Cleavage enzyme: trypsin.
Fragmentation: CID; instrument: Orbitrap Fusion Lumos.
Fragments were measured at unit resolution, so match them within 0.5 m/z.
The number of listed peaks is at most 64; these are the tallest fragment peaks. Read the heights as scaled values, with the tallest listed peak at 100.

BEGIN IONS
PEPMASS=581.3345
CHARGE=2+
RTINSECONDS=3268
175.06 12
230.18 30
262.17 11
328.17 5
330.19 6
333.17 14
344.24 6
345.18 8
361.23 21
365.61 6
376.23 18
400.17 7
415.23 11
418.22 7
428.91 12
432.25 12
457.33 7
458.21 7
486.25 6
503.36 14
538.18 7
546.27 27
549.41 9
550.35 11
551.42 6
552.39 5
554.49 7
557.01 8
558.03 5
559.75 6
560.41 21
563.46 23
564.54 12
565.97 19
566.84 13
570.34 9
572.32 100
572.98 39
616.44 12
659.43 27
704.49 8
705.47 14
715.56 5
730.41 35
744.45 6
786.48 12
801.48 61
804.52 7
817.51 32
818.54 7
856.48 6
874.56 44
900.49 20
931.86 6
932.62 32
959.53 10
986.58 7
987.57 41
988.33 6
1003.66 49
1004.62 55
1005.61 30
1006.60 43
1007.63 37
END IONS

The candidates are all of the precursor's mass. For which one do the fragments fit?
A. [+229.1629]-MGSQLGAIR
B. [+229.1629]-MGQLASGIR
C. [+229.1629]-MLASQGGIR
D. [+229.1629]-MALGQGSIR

B, sequence [+229.1629]-MGQLASGIR. The counts of b and y ions that match are 7 for A, 15 for B, 8 for C and 9 for D.

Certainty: firm, 99%
Fragment matches: y(1) = 175.06 | y(3)-NH3 = 328.17 | a(1) = 333.17 | y(3) = 345.18 | b(1) = 361.23 | b(2)-H2O = 400.17 | y(4)-NH3 = 415.23 | b(2) = 418.22 | y(4) = 432.25 | y(5)-NH3 = 486.25 | y(5) = 503.36 | b(3) = 546.27 | precursor-H2O^2 = 572.32 | y(6) = 616.44 | b(4) = 659.43 | b(5) = 730.41 | y(7) = 744.45 | y(8) = 801.48 | b(6) = 817.51 | b(6)+i = 818.54 | b(7)-H2O = 856.48 | b(7) = 874.56 | a(8) = 959.53 | b(8) = 987.57